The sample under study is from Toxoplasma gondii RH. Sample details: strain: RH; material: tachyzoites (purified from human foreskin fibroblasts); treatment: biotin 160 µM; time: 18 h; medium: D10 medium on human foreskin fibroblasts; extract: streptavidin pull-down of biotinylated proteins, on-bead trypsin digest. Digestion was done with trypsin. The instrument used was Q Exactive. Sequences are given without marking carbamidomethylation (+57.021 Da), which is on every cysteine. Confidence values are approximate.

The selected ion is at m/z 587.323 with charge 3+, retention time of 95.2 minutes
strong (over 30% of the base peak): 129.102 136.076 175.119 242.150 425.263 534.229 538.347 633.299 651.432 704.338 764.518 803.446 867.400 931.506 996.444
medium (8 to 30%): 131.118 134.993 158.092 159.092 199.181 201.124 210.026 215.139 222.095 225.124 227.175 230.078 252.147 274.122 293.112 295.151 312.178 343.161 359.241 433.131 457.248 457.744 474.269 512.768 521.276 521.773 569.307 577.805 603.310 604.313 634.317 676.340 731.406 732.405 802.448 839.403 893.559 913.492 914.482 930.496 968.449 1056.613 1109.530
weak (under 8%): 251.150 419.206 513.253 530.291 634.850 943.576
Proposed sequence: RFDDVAYELLLLHR
Estimated confidence: confident
Other candidates: none
PTMs: none; Molecular formula: C81H126N22O22; Matched intensity: 55%; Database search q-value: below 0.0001; Protein match: RNA helicase-1 (BN1205_105920, B6KVH6); Observed mass: 1758.947 Da; Residues whose order the peaks leave open: R1-D3
Assignments:
- y(1), 175.119
- y(2), 312.178
- y(3), 425.263
- y(4), 538.347
- y(5), 651.432
- y(6), 764.518
- y(7), 893.559
- y(8), 1056.613
- b(3), 419.206
- b(4), 534.229
- b(5), 633.299
- b(6), 704.338
- b(7), 867.400
- b(8), 996.444
- b(9), 1109.530
- y(1)-17, 158.092
- y(2)-17, 295.151
- a(6), 676.340
- a(7), 839.403
- a(8), 968.449
- internal LL-28, 199.181
- internal LL, 227.175
- internal LH, 251.150
- internal YE, 293.112
- imm. Y, 136.076